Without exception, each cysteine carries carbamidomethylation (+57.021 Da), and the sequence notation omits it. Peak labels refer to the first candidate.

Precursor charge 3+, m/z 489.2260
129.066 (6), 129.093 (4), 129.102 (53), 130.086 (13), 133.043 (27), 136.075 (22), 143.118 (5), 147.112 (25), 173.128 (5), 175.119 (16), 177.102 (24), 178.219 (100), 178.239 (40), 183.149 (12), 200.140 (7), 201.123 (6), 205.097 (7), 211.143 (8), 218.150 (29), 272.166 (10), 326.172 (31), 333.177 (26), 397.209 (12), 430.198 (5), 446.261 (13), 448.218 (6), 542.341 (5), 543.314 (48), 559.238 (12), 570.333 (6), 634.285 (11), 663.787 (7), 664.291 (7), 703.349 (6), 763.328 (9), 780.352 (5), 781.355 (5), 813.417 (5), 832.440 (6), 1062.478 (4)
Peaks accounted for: 147.11 = y1 | 218.15 = y2 | 333.18 = y3 | 446.26 = y4 | 543.31 = y5 | 703.35 = y6 | 205.10 = b2 | 448.22 = b4 | 634.29 = b6 | 763.33 = b7 | 129.10 = y1-18 | 130.09 = y1-17 | 200.14 = y2-18 | 201.12 = y2-17 | 177.10 = a2 | 326.17 = int PLD | 397.21 = int PLDA | 133.04 = immonium C(cam)
Best match: GFKDGEECPLDAK
Confidence in the match: 99%
Error: +0.5 ppm
Intensity explained: 54%
Backbone bonds with an ion: 9 of 12
Measured neutral mass: 1464.656 Da
Specificity: one end was not made by the enzyme

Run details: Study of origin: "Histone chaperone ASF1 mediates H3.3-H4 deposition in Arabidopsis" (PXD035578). Source organism: Arabidopsis thaliana. Recorded for this sample: strain: Col-0; method: IP-MS, 140 min gradient, Orbitrap. Digestion of the proteins employed trypsin. MS/MS fragmentation: HCD.